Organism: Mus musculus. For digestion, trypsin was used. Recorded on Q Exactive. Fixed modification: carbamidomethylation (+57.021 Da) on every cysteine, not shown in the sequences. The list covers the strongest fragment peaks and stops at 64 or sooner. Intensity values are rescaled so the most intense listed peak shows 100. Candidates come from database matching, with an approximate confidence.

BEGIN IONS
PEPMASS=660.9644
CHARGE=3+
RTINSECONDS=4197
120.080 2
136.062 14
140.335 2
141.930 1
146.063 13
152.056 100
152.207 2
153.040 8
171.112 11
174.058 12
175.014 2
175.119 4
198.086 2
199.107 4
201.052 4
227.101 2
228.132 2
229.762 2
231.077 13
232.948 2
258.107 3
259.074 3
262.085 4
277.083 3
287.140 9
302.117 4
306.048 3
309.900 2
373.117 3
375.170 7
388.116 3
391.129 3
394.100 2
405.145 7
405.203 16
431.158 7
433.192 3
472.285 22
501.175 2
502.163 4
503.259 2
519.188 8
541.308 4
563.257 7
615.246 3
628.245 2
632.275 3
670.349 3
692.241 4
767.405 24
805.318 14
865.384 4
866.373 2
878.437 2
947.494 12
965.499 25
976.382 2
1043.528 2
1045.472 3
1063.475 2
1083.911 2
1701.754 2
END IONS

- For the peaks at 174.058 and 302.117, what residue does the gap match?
  The spacing of 128.059 matches glutamine (Q), whose residue mass is 128.059.

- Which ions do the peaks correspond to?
  146.06  a1
174.06  b1
175.12  y1
228.13  y4-NH3^2
302.12  b2
373.12  internal EM(ox)N-H2O
375.17  internal M(ox)NL
391.13  internal EM(ox)N
394.10  internal PES(ph)
405.15  internal QEM(ox)
431.16  b3
433.19  y7^2
472.29  y4
519.19  internal QEM(ox)N
541.31  y5-H3PO4
670.35  y6-H3PO4
692.24  b5
767.41  y7-H3PO4
805.32  b6
865.38  y7
965.50  y9-H3PO4
1045.47  y9-H2O
1063.48  y9

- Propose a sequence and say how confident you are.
  (ac)-MQEM(ox)NLLPTPES(ph)PVTR
P(correct): 99%

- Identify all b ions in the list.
  b1, b2, b3, b5 and b6.

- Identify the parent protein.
  26S proteasome regulatory subunit 6A (Psmc3, O88685), residues 1 to 16.

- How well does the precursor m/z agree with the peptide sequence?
  Error in ppm: -1.0 (calculated m/z 660.9651).

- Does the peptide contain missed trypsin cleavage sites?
  No site was missed.